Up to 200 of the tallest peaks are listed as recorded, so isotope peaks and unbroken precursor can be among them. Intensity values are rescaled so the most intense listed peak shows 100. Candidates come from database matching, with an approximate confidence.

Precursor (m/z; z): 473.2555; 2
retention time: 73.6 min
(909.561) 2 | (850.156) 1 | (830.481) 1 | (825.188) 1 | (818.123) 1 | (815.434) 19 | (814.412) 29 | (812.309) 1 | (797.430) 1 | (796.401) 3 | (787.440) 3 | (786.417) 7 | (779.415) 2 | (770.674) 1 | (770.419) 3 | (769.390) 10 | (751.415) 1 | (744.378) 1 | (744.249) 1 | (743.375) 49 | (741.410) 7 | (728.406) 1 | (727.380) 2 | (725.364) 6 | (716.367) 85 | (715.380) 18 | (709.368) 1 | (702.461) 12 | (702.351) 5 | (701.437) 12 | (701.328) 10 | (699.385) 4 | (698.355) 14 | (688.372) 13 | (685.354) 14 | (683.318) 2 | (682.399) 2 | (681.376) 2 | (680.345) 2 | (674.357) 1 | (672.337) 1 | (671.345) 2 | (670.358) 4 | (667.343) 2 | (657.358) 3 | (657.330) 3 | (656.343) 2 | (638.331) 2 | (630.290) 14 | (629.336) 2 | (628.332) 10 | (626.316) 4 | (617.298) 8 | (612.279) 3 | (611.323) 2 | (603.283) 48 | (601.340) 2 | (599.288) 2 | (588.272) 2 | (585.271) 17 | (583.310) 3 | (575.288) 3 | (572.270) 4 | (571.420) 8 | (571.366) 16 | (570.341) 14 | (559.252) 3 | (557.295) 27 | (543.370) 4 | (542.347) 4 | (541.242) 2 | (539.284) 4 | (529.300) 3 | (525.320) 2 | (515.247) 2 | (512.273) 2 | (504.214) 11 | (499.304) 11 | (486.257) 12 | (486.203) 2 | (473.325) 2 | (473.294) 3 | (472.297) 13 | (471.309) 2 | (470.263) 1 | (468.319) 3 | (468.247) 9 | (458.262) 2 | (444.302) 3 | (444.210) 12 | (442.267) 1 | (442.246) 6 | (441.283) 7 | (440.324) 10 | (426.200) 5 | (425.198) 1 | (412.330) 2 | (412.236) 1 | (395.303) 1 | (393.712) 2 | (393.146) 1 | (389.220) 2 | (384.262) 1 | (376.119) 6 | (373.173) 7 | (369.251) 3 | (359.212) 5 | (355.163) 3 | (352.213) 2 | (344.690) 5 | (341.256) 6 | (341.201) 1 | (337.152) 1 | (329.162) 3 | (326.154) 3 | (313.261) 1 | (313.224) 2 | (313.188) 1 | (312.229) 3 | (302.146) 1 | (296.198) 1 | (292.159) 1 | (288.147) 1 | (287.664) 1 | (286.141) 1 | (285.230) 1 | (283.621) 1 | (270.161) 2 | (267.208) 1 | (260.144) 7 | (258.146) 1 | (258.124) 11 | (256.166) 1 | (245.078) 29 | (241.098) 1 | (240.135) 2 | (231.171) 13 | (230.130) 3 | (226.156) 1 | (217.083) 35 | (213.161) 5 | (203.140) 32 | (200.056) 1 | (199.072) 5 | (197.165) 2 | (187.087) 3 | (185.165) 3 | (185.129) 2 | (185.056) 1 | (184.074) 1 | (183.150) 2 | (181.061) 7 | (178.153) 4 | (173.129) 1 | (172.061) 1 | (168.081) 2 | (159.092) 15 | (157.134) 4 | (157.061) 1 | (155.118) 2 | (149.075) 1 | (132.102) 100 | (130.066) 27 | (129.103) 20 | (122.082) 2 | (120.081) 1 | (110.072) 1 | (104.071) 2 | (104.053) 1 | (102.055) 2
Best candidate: DEKIAWAL
Match confidence: 99%
Modified residues: none | Elemental formula: C44H68N10O13 | Explained intensity: 39% | Bond coverage: 7 of 7 | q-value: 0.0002 | Species: Homo sapiens | Residues the ladder does not order: none
Fragment ions: {"132.10": "y(1)", "743.38": "b(6)", "217.08": "a(2)", "203.14": "y(2)", "814.41": "b(7)", "245.08": "b(2)", "557.30": "b(5)", "715.38": "a(6)", "159.09": "imm(W)", "701.44": "y(6)", "486.26": "b(4)", "499.30": "int. KIAW", "468.25": "b(4)-H2O", "786.42": "a(7)", "373.17": "b(3)", "442.25": "y(4)-H2O", "725.36": "b(6)-H2O", "539.28": "b(5)-H2O", "796.40": "b(7)-H2O", "329.16": "int. AWA", "355.16": "b(3)-H2O", "529.30": "a(5)", "389.22": "y(3)", "458.26": "a(4)", "185.13": "y(2)-H2O", "313.22": "int. KIA", "102.06": "imm(E)", "442.27": "int. EKIA", "830.48": "y(7)", "744.38": "b(6) isotope"}
Probably mixed in: DEMKVLVL (2+, m/z 473.77): y(2) 231.17, b(3) 376.12, b(4) 504.21, y(5) 571.42, b(5) 603.28, y(6) 702.46, b(6) 716.37, b(7) 815.43

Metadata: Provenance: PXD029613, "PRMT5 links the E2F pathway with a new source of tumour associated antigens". The biological source of the sample is Homo sapiens. Recorded for this sample: strain: HCT116; material: colon cancer cells. Which protease was used? None; the peptides were measured undigested. What were the spectra measured on? Orbitrap Fusion Lumos.